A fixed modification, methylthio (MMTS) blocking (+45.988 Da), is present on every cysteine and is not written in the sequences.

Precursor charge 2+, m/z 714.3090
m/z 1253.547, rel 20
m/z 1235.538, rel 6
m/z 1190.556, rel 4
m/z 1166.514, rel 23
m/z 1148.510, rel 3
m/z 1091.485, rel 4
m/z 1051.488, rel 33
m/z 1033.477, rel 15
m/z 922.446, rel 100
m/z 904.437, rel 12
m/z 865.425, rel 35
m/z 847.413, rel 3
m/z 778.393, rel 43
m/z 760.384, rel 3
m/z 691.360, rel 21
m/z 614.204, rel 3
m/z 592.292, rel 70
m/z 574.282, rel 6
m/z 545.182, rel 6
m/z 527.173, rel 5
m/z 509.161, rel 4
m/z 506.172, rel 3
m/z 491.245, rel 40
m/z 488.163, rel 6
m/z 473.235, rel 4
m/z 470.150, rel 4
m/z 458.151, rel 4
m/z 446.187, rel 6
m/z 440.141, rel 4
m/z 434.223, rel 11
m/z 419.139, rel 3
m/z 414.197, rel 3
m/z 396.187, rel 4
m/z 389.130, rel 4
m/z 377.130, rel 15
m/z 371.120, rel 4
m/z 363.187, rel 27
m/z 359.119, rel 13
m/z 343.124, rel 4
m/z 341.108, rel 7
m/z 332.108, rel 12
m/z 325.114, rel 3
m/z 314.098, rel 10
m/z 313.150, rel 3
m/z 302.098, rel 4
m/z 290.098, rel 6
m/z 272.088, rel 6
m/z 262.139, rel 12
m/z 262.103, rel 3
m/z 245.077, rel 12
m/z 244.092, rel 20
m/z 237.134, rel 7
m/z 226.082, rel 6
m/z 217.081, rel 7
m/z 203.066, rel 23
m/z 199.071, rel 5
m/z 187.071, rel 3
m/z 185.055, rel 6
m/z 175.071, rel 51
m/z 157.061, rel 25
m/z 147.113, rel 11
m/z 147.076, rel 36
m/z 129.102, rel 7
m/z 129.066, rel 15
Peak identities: 147.113: y1 | 262.139: y2 | 363.187: y3 | 434.223: y4 | 491.245: y5 | 592.292: y6 | 691.360: y7 | 778.393: y8 | 865.425: y9 | 922.446: y10 | 1051.488: y11 | 1166.514: y12 | 1253.547: y13 | 175.071: b2 | 262.103: b3 | 377.130: b4 | 506.172: b5 | 129.102: y1-H2O | 473.235: y5-H2O | 574.282: y6-H2O | 760.384: y8-H2O | 847.413: y9-H2O | 904.437: y10-H2O | 1033.477: y11-H2O | 1148.510: y12-H2O | 1235.538: y13-H2O | 157.061: b2-H2O | 244.092: b3-H2O | 359.119: b4-H2O | 488.163: b5-H2O | 545.182: b6-H2O | 147.076: a2 | 129.066: internal GA | 185.055: internal SD-H2O | 187.071: internal EG | 199.071: internal TD-H2O | 203.066: internal SD | 217.081: internal TD | 245.077: internal DE | 272.088: internal SSD-H2O | 290.098: internal SSD | 302.098: internal DEG | 314.098: internal SDE-H2O | 332.108: internal SDE | 389.130: internal SDEG | 419.139: internal SSDE
Best candidate: SSSDEGSSVTGATDK
ID confidence: 0.99
Other candidates: nothing close
Modifications: none
Calculated mass: 1426.6060 Da
Error: -1.8 ppm
Backbone bonds with an ion: 13 of 14
Protein's organism: Marchantia polymorpha
Measured neutral mass: 1426.603 Da
Order not shown by the fragments: none

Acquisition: Species of origin: Marchantia polymorpha. Proteins were cut into peptides with trypsin. Instrument = Orbitrap Exploris 480; fragmentation = HCD.